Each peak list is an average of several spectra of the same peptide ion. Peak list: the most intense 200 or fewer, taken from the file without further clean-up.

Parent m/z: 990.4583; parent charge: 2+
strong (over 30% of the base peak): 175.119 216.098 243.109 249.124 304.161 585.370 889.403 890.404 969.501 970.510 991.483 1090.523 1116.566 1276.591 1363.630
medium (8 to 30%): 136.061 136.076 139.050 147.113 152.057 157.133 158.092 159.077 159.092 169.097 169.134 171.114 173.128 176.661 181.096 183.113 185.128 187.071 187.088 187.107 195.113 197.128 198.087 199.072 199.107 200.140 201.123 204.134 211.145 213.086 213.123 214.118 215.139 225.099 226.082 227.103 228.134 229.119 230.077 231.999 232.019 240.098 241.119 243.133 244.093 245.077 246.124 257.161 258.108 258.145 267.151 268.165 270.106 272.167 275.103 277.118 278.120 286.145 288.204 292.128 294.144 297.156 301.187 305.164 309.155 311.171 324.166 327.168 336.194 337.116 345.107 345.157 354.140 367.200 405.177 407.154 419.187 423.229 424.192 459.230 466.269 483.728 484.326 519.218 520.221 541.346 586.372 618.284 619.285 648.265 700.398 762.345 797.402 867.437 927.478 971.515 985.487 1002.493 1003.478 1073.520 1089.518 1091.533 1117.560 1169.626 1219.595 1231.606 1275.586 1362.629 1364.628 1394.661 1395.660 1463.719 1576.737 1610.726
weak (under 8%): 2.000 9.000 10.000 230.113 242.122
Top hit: FEQNVSWSLGALNDDER
How sure: secure, 99%
Elemental formula: C85H126N24O31 | Theoretical neutral mass: 1978.9021 Da | Matched intensity: 27% | Bonds covered: 13 of 16 | Stretches of unproven order: F1-E2, G10-A11, N13-D14
Explained peaks:
158.092 → y1-NH3
159.092 → Imm-W
175.119 → y1
249.124 → a2
258.145 → int(SLG)
277.118 → b2
286.145 → y2-H2O
304.161 → y2
305.164 → y2 iso1
345.107 → int(NDD)
405.177 → b3
419.187 → y3
519.218 → b4
520.221 → b4 iso1
618.284 → b5
619.285 → b5 iso1
648.265 → y5
889.403 → y8
890.404 → y8 iso1
1002.493 → y9
1073.520 → b9-H2O
1089.518 → y10
1090.523 → y10 iso1
1091.533 → y10 iso2
1219.595 → b11
1275.586 → y11
1362.629 → y12

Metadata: The sample under study is from Escherichia coli. The experiment used HCD for fragmentation.